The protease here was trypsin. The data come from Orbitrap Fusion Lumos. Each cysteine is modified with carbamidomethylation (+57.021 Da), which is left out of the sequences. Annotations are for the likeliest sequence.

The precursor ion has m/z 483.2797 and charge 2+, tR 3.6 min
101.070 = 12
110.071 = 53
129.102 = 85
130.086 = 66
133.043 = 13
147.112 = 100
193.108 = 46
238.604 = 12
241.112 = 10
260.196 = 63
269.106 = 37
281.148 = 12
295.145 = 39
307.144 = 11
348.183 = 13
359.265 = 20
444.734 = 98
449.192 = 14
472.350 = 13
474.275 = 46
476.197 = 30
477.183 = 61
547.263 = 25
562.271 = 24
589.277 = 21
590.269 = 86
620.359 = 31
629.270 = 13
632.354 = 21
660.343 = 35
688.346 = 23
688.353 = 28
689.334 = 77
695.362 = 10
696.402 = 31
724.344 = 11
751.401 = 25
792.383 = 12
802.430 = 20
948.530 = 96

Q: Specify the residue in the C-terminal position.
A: Lysine, i.e. K.

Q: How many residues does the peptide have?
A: Peptide length = 9 residues.

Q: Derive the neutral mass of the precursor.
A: Subtract 1.00728 from the m/z and multiply the result by 2: 964.545 Da.

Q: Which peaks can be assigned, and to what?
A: 147.112 (y1 +K) | 260.196 (y2 +L) | 359.265 (y3 +V) | 472.350 (y4 +L) | 129.102 (y1-H2O) | 130.086 (y1-NH3) | 476.197 (b5-H2O) | 477.183 (b5-NH3) | 238.604 (b5-H2O++) | 589.277 (b6-H2O) | 590.269 (b6-NH3) | 295.145 (b6-H2O++) | 688.353 (b7-H2O) | 689.334 (b7-NH3) | 802.430 (b8-NH3) | 101.070 (a1) | 474.275 (p-H2O++) | 110.071 (imm(H))

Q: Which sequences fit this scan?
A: QGGNHLVLK
Confidence in the match: confident, 99%

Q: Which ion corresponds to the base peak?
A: Peak m/z 147.112 -> y1: the last residue (K), charge 1+.